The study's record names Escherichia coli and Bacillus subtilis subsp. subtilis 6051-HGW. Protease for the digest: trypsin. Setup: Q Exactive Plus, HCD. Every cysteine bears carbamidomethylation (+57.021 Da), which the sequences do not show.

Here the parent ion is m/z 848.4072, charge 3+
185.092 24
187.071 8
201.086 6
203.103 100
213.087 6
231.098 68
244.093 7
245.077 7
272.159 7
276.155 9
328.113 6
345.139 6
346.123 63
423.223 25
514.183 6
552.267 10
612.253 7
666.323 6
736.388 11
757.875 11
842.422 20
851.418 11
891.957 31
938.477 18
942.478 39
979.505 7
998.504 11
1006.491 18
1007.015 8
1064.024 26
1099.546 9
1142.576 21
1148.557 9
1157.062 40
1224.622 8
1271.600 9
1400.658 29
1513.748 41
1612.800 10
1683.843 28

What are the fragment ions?
276.155 (y2), 423.223 (y3), 552.267 (y4), 736.388 (y6), 851.418 (y7), 979.505 (y8), 1142.576 (y9), 1271.600 (y10), 1400.658 (y11), 1513.748 (y12), 1612.800 (y13), 1683.843 (y14), 842.422 (y14++), 891.957 (y15++), 942.478 (y16++), 1064.024 (y18++), 1099.546 (y19++), 1157.062 (y20++), 231.098 (b2), 346.123 (b3), 1148.557 (y20-NH3++), 213.087 (b2-H2O), 328.113 (b3-H2O), 514.183 (b5-H2O), 203.103 (a2), 187.071 (internal DA), 244.093 (internal DQ), 245.077 (internal ED), 272.159 (internal TVA), 345.139 (internal DQT)

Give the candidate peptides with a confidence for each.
{"TEDADQTVAVLEEYKDALEFEK": 0.99}

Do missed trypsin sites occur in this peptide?
After K15; 1 in total.